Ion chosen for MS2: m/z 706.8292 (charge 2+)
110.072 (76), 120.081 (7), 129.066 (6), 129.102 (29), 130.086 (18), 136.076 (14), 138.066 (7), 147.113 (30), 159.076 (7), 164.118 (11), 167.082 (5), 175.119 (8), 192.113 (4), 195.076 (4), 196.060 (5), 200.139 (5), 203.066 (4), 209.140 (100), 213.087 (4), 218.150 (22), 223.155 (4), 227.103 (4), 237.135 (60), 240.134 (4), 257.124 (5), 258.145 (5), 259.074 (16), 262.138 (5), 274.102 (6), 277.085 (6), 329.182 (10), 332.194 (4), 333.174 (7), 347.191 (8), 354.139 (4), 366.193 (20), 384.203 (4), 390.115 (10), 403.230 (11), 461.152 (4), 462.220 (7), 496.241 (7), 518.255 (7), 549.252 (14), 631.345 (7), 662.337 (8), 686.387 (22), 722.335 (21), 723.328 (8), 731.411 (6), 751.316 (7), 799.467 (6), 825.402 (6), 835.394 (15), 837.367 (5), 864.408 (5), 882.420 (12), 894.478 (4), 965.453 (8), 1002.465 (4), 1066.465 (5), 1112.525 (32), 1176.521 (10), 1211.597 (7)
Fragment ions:
147.113 → y1
218.150 → y2
347.191 → y3
462.220 → y4
549.252 → y5
662.337 → y6
825.402 → y7
882.420 → y8
1176.521 → y10
237.135 → b2
384.203 → b3
864.408 → b7
1066.465 → b9
129.102 → y1-H2O
130.086 → y1-NH3
200.139 → y2-H2O
329.182 → y3-H2O
965.453 → y9-CH4SO
1112.525 → y10-CH4SO
1211.597 → y11-CH4SO
366.193 → b3-H2O
1002.465 → b9-CH4SO
209.140 → a2
203.066 → internal SD
110.072 → immonium H
120.081 → immonium F
136.076 → immonium Y
Match: HVFM(+15.99)GYLSDEAK, probability 0.99
Mods: oxidation on M4
Formula: C63H93N15O20S
Theoretical neutral mass: 1411.6442 Da
Precursor error: -0.3 ppm
Intensity explained: 66%
Cleavages seen: 10 of 11
Precursor neutral mass: 1411.644 Da

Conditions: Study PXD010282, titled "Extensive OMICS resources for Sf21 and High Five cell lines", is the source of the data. The study covers Spodoptera frugiperda and Trichoplusia ni. Sample details: strain: Sf21; material: cells; extract: tryptic peptides, high pH reversed-phase prefractionated; method: MaxQuant Andromeda peak list, HCD FTMS. The digest was prepared with trypsin. Note that fragments of known charge are reported as if singly charged.